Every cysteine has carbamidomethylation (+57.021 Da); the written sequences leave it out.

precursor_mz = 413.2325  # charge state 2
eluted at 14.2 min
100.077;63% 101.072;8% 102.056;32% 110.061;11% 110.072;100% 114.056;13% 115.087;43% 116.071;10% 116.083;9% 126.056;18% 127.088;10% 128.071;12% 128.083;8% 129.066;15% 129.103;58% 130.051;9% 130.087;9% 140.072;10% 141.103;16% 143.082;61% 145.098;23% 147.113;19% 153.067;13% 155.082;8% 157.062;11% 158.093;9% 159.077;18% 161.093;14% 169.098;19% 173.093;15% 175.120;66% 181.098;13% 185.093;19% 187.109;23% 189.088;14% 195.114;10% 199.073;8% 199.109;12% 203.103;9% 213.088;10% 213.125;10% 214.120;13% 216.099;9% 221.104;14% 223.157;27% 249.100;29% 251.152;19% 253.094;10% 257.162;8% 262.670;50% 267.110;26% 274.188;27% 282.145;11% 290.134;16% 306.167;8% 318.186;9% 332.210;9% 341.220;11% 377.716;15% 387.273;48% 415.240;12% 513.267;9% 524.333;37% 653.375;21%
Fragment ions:
110.072: Imm-H
175.120: y(1)
262.670: y(4)(2+)
387.273: y(3)
524.333: y(4)
102.056: Imm-E
274.188: y(2)
145.098: a(2)
653.375: y(5)
173.093: b(2)
377.716: y(6)(2+)
158.093: y(1)-NH3
318.186: y(5)-H2O(2+)
155.082: b(2)-H2O
257.162: y(2)-NH3
ID: ATEHIVR - almost certain
Modified residues: none; Elemental formula: C35H60N12O11; Calculated mass: 824.4505 Da; Precursor error: -0.0 ppm; Explained intensity: 36%; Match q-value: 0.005; Neutral mass: 824.450 Da; Residues the ladder does not order: none

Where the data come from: Derived from Brugia malayi. The sample: material: whole worms; time: adult male; treatment: PNGase F deglycosylation in 18O water; extract: total tryptic peptides (no enrichment). Proteolysis: trypsin. The instrument was Q Exactive.